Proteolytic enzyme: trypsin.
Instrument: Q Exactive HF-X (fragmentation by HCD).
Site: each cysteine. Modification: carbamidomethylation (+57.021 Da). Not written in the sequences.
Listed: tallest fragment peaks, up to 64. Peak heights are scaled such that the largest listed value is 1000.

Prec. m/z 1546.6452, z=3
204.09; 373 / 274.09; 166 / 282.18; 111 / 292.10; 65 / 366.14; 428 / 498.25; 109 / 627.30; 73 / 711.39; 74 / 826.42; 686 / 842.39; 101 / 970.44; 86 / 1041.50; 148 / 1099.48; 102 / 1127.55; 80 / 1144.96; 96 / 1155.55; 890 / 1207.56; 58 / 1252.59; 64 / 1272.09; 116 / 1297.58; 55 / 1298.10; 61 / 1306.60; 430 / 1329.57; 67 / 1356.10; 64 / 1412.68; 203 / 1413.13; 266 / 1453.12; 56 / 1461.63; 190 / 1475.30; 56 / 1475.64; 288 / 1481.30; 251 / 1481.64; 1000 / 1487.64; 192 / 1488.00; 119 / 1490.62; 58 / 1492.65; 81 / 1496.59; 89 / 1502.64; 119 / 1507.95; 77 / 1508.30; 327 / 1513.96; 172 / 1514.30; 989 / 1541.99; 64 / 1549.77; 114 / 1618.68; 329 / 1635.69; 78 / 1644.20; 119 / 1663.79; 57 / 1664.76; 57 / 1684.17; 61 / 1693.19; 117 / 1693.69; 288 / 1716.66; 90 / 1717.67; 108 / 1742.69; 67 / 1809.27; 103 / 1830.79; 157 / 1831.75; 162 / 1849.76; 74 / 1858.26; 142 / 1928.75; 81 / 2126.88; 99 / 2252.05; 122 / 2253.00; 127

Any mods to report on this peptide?
Yes, this peptide has a heavy SILAC label on R1, a heavy SILAC label on R21, phosphorylation on S23, phosphorylation on S27 and a SILAC label on K39.

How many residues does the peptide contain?
Peptide length = 39 residues.

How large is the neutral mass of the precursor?
Neutral mass: 4636.914 Da; formula: (m/z − 1.00728) × 3.

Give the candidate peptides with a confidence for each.
R[Label:13C(6)]QSGLYDSQNPPTVNNCAQDR[Label:13C(6)]ES[Phospho]PDGS[Phospho]YTEEQSQESEMK[Label:2H(4)] 95%

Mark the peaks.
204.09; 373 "?" / 274.09; 166 "?" / 282.18; 111 "y2" / 292.10; 65 "?" / 366.14; 428 "?" / 498.25; 109 "y4" / 627.30; 73 "y5" / 711.39; 74 "b6" / 826.42; 686 "b7" / 842.39; 101 "y7" / 970.44; 86 "y8" / 1041.50; 148 "b9" / 1099.48; 102 "y9" / 1127.55; 80 "a10" / 1144.96; 96 "y19-H3PO4²⁺" / 1155.55; 890 "b10" / 1207.56; 58 "b21²⁺" / 1252.59; 64 "b11" / 1272.09; 116 "b22²⁺" / 1297.58; 55 "?" / 1298.10; 61 "?" / 1306.60; 430 "b23-H3PO4²⁺" / 1329.57; 67 "y11" / 1356.10; 64 "?" / 1412.68; 203 "?" / 1413.13; 266 "?" / 1453.12; 56 "b25-NH3²⁺" / 1461.63; 190 "b25²⁺" / 1475.30; 56 "?" / 1475.64; 288 "?" / 1481.30; 251 "?" / 1481.64; 1000 "b26-NH3²⁺" / 1487.64; 192 "?" / 1488.00; 119 "?" / 1490.62; 58 "?" / 1492.65; 81 "y12" / 1496.59; 89 "?" / 1502.64; 119 "?" / 1507.95; 77 "?" / 1508.30; 327 "?" / 1513.96; 172 "p-H3PO4³⁺" / 1514.30; 989 "?" / 1541.99; 64 "?" / 1549.77; 114 "b14" / 1618.68; 329 "y14-H3PO4" / 1635.69; 78 "?" / 1644.20; 119 "?" / 1663.79; 57 "b15" / 1664.76; 57 "?" / 1684.17; 61 "?" / 1693.19; 117 "y29-H3PO4²⁺" / 1693.69; 288 "y29-H3PO4²⁺ M+1" / 1716.66; 90 "y14" / 1717.67; 108 "y14 M+1" / 1742.69; 67 "?" / 1809.27; 103 "?" / 1830.79; 157 "y16-H3PO4" / 1831.75; 162 "?" / 1849.76; 74 "b32-H3PO4²⁺" / 1858.26; 142 "?" / 1928.75; 81 "y16" / 2126.88; 99 "?" / 2252.05; 122 "?" / 2253.00; 127 "?"

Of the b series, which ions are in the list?
b6, b7, b9, b10, b11, b14, b15, b21, b22 and b25.